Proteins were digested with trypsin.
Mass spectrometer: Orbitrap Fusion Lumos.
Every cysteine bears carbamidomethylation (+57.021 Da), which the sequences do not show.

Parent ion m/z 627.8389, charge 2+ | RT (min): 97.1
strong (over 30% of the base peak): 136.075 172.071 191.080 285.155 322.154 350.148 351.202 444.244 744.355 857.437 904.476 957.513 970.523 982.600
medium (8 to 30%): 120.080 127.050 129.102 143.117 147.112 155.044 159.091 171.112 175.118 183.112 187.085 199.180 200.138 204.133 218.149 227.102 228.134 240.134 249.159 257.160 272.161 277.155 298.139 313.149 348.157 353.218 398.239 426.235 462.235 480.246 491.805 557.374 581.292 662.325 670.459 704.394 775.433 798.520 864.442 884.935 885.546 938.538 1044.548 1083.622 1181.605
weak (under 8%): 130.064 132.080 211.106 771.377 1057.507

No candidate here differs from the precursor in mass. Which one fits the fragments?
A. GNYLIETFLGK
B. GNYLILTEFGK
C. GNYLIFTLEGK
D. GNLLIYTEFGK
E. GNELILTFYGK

D fits best. Number of matched b and y ions: 4 for A, 9 for B, 4 for C, 13 for D and 4 for E.

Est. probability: 99%
Interpreted peaks:
y1	147.112
y2	204.133
y3	351.202
y4	480.246
y5	581.292
y6	744.355
y7	857.437
y8	970.523
b2	172.071
b3	285.155
b4	398.239
b7	775.433
b8	904.476
y1-H2O	129.102
y4-H2O	462.235
b2-NH3	155.044
a3	257.160
int NL-CO	200.138
int NL	228.134
int IY-CO	249.159
int IY	277.155
imm(F)	120.080
imm(Y)	136.075